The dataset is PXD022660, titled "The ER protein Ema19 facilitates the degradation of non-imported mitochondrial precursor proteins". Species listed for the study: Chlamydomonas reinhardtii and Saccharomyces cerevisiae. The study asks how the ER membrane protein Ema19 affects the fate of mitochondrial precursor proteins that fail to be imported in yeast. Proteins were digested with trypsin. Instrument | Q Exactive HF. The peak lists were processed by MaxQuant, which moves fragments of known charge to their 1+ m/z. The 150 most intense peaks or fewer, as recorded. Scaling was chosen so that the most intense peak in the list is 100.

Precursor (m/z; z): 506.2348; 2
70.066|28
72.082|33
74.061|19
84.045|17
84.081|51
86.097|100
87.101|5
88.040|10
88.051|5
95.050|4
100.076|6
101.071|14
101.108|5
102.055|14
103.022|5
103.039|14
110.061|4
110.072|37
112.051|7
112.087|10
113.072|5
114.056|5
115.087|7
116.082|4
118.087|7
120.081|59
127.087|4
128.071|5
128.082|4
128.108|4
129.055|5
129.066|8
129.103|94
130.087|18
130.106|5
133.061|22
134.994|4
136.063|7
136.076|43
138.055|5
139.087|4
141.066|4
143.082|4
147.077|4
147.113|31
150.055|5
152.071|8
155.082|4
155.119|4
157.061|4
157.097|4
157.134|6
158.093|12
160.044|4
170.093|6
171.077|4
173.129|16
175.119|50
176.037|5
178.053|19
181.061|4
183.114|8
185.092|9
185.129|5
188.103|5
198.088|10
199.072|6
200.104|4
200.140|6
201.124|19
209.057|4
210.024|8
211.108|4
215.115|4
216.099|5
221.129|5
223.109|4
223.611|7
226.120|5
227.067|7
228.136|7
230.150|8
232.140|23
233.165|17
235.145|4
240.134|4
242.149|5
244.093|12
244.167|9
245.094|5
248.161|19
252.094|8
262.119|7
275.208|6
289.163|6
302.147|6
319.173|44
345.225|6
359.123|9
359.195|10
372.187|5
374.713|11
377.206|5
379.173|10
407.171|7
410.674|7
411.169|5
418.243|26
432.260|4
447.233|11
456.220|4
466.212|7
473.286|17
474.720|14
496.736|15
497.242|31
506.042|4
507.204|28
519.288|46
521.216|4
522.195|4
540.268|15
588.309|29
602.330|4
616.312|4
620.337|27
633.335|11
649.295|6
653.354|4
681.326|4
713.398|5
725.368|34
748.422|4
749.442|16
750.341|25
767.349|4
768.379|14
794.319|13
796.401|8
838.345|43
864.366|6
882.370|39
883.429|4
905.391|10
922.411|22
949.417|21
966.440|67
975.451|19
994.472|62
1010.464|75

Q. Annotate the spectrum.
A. y1 (147.113) | y2 (248.161) | y3 (377.206) | y4 (540.268) | y5 (653.354) | y6 (768.379) | b2 (244.093) | b3 (359.123) | y1-H2O (129.103) | y1-NH3 (130.087) | y2-H2O (230.150) | y3-H2O (359.195) | b2-NH3 (227.067) | a1 (88.040) | a2 (216.099) | imm(T) (74.061) | imm(E-H2O) (84.045) | imm(K-NH3) (84.081) | imm(L/I) (86.097) | imm(Q) (101.071) | imm(K) (101.108) | imm(E) (102.055) | imm(Y) (136.076) | imm(L/I) M+1 (87.101) | y1-H2O M+1 (130.106) | b2 M+1 (245.094)

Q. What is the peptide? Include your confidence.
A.
- DQDIYETK | very strong

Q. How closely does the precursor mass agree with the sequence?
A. m/z calculated: 506.2351. Resulting error: -0.6 ppm.

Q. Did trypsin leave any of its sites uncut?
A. No site was missed.

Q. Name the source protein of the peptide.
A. Nuclear protein STH1/NPS1 (STH1, P32597, Saccharomyces cerevisiae), residues 89 to 96.